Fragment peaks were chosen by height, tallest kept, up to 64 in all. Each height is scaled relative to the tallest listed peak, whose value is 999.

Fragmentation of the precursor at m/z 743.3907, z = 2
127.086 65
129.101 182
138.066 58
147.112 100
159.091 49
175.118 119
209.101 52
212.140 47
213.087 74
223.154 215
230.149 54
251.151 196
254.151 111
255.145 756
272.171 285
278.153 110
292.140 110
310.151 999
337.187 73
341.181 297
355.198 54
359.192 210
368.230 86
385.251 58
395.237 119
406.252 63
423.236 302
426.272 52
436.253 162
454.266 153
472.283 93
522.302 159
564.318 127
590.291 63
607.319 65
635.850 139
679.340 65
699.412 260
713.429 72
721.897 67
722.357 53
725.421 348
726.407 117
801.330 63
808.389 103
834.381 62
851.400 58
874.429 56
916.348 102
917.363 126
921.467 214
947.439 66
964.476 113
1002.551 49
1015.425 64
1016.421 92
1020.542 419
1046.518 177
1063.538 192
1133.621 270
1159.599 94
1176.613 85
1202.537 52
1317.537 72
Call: unknown

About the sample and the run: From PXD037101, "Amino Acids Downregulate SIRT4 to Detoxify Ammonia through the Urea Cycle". The sample derives from Mus musculus. Sample conditions: material: liver; extract: carbamyl-lysine peptide immunoenrichment. Digested with trypsin. MS2 spectra: HCD, acquired on Orbitrap Fusion Lumos.